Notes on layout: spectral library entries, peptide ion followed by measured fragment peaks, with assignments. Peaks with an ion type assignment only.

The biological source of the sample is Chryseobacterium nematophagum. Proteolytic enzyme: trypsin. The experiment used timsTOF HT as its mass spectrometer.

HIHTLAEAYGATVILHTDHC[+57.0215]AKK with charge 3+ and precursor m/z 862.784
370.2006 | 0.031 "b3-H2O"
388.2149 | 0.015 "b3"
582.7955 | 0.018 "b11 2+"
584.3322 | 0.016 "b5-H2O"
602.3347 | 0.014 "b5"
624.3127 | 0.039 "b12-H2O 2+"
624.8158 | 0.050 "b12-H2O 2+ isotope"
633.3153 | 0.046 "b12 2+"
643.3348 | 0.042 "y5"
673.3806 | 0.015 "b6"
682.8479 | 0.020 "b13 2+"
802.4284 | 0.017 "b7"
859.4077 | 0.042 "y7"
873.4671 | 0.021 "b8"
957.4874 | 0.022 "y17 2+"
996.4664 | 0.078 "y8"
1093.5437 | 0.039 "b10"
1109.5608 | 0.039 "y9"
1156.5682 | 0.059 "b21 2+"
1222.6293 | 0.041 "y10"
1422.7510 | 0.014 "y12"
1913.9565 | 0.032 "y17"
1943.9778 | 0.041 "b18"
1984.9885 | 0.079 "y18"
2098.0823 | 0.050 "y19"
2199.1248 | 0.120 "y20"
2318.1553 | 0.037 "y21-H2O"
2336.1809 | 0.393 "y21"
2440.2249 | 0.045 "b22"
2449.2808 | 0.032 "y22"
2586.3333 | 1.000 "prec"
Certainty: high

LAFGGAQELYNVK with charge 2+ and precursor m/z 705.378
360.2223 | 0.166 "y3"
389.2195 | 0.034 "b4"
391.1963 | 0.027 "internal-LYN"
489.2812 | 0.030 "a6"
517.2797 | 0.077 "b6"
523.2874 | 0.275 "y4"
539.7753 | 0.049 "y10 2+"
604.3056 | 0.072 "y11-H2O 2+"
636.3745 | 0.219 "y5"
640.3243 | 0.057 "y12-NH3 2+"
645.3372 | 0.050 "b7"
696.3674 | 0.033 "prec-H2O 2+"
765.4146 | 0.424 "y6"
774.3821 | 0.028 "b8"
875.4686 | 0.065 "y7-H2O"
876.4419 | 0.198 "y7-NH3"
887.4610 | 0.038 "b9"
893.4738 | 0.362 "y7"
964.5135 | 0.214 "y8"
1021.5338 | 0.413 "y9"
1078.5548 | 0.644 "y10"
1225.6255 | 1.000 "y11"
1296.6594 | 0.181 "y12"
Certainty: high